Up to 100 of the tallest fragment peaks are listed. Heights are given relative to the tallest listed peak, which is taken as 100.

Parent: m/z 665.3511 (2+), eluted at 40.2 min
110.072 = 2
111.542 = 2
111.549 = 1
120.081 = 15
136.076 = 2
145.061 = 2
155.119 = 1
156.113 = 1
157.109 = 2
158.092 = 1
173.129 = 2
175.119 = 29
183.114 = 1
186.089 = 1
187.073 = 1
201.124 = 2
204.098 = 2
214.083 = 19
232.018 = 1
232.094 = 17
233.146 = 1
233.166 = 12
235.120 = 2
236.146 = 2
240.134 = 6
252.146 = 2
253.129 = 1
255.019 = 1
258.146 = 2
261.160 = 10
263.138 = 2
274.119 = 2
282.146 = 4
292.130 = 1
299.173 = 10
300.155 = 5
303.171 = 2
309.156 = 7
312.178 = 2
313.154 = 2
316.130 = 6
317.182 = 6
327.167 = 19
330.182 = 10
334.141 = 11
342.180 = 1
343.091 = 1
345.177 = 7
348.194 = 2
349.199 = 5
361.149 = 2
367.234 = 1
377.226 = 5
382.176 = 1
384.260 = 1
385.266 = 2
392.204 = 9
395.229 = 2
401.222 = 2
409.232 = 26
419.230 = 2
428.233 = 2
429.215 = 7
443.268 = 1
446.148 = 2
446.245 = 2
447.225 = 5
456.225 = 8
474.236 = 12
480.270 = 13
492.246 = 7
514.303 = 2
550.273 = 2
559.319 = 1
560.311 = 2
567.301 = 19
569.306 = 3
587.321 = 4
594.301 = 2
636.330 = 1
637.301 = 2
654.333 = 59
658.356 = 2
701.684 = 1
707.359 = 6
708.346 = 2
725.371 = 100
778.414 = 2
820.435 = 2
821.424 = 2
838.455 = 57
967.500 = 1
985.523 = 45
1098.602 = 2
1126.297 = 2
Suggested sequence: SGSLFLASSAPHR (high, 99%)
Mods: none
Molecular formula: C58H92N18O18
Calculated monoisotopic mass: 1328.6837 Da
Precursor mass error: +3.0 ppm
Intensity explained: 80%
Cleavages seen: 11 of 12
From protein: Fc receptor-like protein 5 (FCRL5, Q96RD9)
Observed mass: 1328.688 Da
Residues the ladder does not order: S1-G2
Interpreted peaks: H immonium (110.072); F immonium (120.081); b2 (145.061); y1-H2O (157.109); y1-NH3 (158.092); int(SL-CO) (173.129); y1 (175.119); int(SL-H2O) (183.114); int(SL) (201.124); a3 (204.098); b3-H2O (214.083); b3 (232.094); int(LF-CO) (233.166); int(PH) (235.120); int(GSL-H2O) (240.134); int(GSL) (258.146); int(LF) (261.160); y2 (312.178); a4 (317.182); b4-H2O (327.167); int(SLF-H2O) (330.182); b4 (345.177); int(SLF) (348.194); y3-NH3 (392.204); y3 (409.232); int(FLAS) (419.230); b5-H2O (474.236); y4 (480.270); b5 (492.246); y5-NH3 (550.273); y5 (567.301); b6-H2O (587.321); y6-NH3 (637.301); y6 (654.333); b7-H2O (658.356); y7-H2O (707.359); y7-NH3 (708.346); y7 (725.371); y8-NH3 (821.424); y8 (838.455); y9 (985.523); y10 (1098.602)

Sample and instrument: Sample source (organism): Homo sapiens. Fragmentation technique: HCD.